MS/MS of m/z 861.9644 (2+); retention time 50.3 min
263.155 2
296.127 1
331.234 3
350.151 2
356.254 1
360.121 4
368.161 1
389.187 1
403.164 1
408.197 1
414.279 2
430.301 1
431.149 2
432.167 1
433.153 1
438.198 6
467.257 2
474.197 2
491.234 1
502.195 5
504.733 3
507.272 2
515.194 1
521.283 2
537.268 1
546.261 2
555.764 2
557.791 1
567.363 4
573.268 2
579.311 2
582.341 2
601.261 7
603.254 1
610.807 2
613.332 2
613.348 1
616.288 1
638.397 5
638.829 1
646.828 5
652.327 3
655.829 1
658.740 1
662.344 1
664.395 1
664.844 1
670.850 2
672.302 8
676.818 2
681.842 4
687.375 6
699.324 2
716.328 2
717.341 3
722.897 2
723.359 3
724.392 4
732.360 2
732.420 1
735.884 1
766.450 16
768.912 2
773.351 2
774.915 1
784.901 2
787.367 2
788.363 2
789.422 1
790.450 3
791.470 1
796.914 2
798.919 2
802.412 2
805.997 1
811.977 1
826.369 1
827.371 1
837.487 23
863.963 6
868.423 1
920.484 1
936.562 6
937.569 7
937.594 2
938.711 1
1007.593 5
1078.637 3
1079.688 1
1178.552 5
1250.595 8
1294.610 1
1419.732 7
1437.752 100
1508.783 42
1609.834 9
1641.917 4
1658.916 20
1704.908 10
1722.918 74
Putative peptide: ITAPDM(+15.99)AAVAGAAHVAIK - secure
Calculated mass: 1721.9134 Da | Precursor mass error: +0.5 ppm | Matched intensity: 64% | Backbone bonds with an ion: 15 of 17 | Precursor neutral mass: 1721.914 Da
Ions assigned: 331.234 [y3], 430.301 [y4], 567.363 [y5], 638.397 [y6], 766.450 [y8], 837.487 [y9], 936.562 [y10], 1007.593 [y11], 1078.637 [y12], 613.332 [y13^2], 670.850 [y14^2], 1437.752 [y15], 1508.783 [y16], 1609.834 [y17], 716.328 [b7], 787.367 [b8], 732.360 [b16^2], 662.344 [y14-17^2], 1419.732 [y15-18], 796.914 [y17-17^2], 652.327 [b7-64], 868.423 [b9-18], 723.359 [b16-18^2], 1722.918 [precursor], 360.121 [int PDM(+15.99)], 389.187 [int M(+15.99)AAV], 502.195 [int PDM(+15.99)AA], 601.261 [int PDM(+15.99)AAV]

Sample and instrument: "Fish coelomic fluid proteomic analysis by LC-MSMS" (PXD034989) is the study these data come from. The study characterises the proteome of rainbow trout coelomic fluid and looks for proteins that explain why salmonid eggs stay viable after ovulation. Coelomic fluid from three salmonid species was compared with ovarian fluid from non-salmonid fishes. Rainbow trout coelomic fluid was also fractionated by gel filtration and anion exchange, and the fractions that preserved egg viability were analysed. Digestion: trypsin. The instrument used was timsTOF Pro.